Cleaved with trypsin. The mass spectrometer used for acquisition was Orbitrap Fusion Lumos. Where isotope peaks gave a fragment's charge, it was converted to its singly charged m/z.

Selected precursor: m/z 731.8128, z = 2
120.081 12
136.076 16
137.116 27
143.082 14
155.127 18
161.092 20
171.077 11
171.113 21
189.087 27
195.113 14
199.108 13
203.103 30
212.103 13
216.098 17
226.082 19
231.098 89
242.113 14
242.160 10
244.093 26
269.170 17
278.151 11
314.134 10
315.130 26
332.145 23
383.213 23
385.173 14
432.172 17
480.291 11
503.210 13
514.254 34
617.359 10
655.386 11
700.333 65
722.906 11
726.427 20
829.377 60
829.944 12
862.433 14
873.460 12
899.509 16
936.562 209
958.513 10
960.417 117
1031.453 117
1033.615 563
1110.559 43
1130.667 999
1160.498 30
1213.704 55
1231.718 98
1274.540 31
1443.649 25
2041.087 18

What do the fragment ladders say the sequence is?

The uncharged mass of the precursor at m/z 731.8128 (2+) is 1461.611 Da.

y ions, from the C-terminus, starting at water plus a proton (19.018):
y1 155.127: +136.109 = K(+8.01)
y2 269.170: +114.043 = N
y3 383.213: +114.043 = N
y4 514.254: +131.041 = M
y5 700.333: +186.079 = W
y6 829.377: +129.044 = E
y7 960.417: +131.040 = M
y8 1031.453: +71.036 = A
y9 1160.498: +129.045 = E
y10 1274.540: +114.042 = N
Step from the last y ion to MH+: 188.08 = a gap (could be G + M, or S + T, in either order)

b series, read from the N-terminus, starting from a proton (1.007):
b2 189.087: +188.080 = a gap (could be G + M, or S + T, in either order)
b4 432.172: +243.085 = a gap (could be D + Q, or E + N, or G + W, in either order)
b5 503.210: +71.038 = A

Sequence with mass gaps: [188.080 Da]NEAMEWMNNK[+8.0142].

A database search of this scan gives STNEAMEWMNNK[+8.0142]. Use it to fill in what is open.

188.080 = ST (calculated 188.080)
Its calculated mass is 1461.611 Da, and the precursor gives 1461.611.

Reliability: 99%
Fragment ions:
137.116	y1-H2O
155.127	y1
161.092	a2
171.077	b2-H2O
189.087	b2
269.170	y2
383.213	y3
432.172	b4
503.210	b5
514.254	y4
700.333	y5
829.377	y6
960.417	y7
1031.453	y8
1160.498	y9
1274.540	y10